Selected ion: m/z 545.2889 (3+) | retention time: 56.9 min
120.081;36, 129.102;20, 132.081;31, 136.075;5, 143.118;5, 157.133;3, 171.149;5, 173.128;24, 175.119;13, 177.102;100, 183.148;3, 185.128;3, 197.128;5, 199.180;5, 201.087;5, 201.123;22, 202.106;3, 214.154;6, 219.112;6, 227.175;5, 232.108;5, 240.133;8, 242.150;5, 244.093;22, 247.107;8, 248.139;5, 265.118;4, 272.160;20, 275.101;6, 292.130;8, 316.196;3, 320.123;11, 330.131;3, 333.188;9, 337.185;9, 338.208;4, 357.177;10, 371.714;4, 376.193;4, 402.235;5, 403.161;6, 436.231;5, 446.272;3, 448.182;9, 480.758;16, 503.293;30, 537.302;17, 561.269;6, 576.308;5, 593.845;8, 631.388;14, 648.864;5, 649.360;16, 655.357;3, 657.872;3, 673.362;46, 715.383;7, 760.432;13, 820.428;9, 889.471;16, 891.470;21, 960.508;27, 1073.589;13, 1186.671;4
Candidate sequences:
* [+57.0215]-FDQLLAEEKGISAR [medium]
Assigned peaks: 120.081 [F immonium]; 157.133 [internal LA-28]; 173.128 [internal IS-28]; 175.119 [y1]; 177.102 [a1]; 185.128 [internal LA]; 199.180 [internal LL-28]; 201.087 [internal AE]; 201.123 [internal IS]; 214.154 [internal QL-28]; 227.175 [internal LL]; 242.150 [internal QL]; 244.093 [internal DQ]; 272.160 [internal ISA]; 292.130 [a2]; 316.196 [y6^2]; 320.123 [b2]; 330.131 [internal AEE]; 333.188 [y3]; 357.177 [internal DQL]; 371.714 [y7-18^2]; 436.231 [y8-18^2]; 446.272 [y4]; 448.182 [b3]; 480.758 [y9^2]; 503.293 [y5]; 537.302 [y10^2]; 561.269 [b4]; 593.845 [y11^2]; 631.388 [y6]; 648.864 [y12-18^2]; 649.360 [y12-17^2]; 657.872 [y12^2]; 715.383 [y13^2]; 760.432 [y7]; 889.471 [y8]; 960.508 [y9]; 1073.589 [y10]; 1186.671 [y11]

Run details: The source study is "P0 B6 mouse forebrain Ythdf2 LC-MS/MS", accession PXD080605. The sample was prepared from Mus musculus. Sample details: strain: C57BL/6; material: forebrain; time: postnatal day 0; genotype: Mettl14 conditional knockout (Nestin-Cre); treatment: Ythdf2 antibody pull-down; extract: co-immunoprecipitation, in-gel digest. Proteolysis was carried out with trypsin. MS/MS on Q Exactive Plus, fragmentation by HCD.